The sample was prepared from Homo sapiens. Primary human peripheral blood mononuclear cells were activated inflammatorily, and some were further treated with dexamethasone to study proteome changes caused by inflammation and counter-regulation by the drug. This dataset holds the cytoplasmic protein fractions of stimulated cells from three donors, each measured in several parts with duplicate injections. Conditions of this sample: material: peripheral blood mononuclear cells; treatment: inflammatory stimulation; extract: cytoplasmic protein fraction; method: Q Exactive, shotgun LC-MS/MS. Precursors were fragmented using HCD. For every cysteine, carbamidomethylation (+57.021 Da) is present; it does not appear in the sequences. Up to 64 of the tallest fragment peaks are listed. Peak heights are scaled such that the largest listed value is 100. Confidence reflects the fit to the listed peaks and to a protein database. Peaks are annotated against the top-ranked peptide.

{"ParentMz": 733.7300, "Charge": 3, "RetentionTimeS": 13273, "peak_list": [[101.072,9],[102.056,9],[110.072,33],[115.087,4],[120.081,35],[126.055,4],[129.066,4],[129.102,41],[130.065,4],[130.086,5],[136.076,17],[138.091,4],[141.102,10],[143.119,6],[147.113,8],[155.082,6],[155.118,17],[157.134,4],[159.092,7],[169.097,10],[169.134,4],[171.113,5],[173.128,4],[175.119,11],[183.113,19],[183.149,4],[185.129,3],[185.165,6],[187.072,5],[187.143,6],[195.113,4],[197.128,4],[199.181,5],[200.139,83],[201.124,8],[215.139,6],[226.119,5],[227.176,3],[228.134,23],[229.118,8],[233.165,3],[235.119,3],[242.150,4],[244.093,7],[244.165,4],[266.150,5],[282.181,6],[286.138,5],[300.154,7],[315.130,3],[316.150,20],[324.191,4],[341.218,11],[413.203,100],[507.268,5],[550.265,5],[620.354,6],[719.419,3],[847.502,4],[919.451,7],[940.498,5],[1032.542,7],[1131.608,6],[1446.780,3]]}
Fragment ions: 316.150 y3+ +PAE, 413.203 y4+ +P, 550.265 y5+ +H, 919.451 y9+, 1032.542 y10+ +L, 1131.608 y11+ +V, 228.134 b2+ +NL, 341.218 b3+ +L, 324.191 b3-NH3+, 200.139 a2+, 141.102 internal PA-CO, 143.119 internal AV-CO, 157.134 internal LA-CO, 169.097 internal PA, 171.113 internal AV, 185.129 internal LA, 187.072 internal DA, 195.113 internal PP, 199.181 internal LL-CO, 201.124 internal LD-CO, 227.176 internal LL, 229.118 internal LD, 235.119 internal HP, 244.093 internal DQ, 266.150 internal PPA, 286.138 internal DAV, 300.154 internal LDA, 315.130 internal DQA, 101.072 imm(Q), 102.056 imm(E), 110.072 imm(H)
Proposed peptides:
* NLLDAVDQAKVLANLAHPPAE (confidence 90%)
Modified residues: none; Elemental formula: C97H159N27O31; Share of listed intensity explained: 61%; Bond coverage: 8 of 20; Protein: Protein-tyrosine kinase 2-beta (PTK2B, Q14289); Taxon: Homo sapiens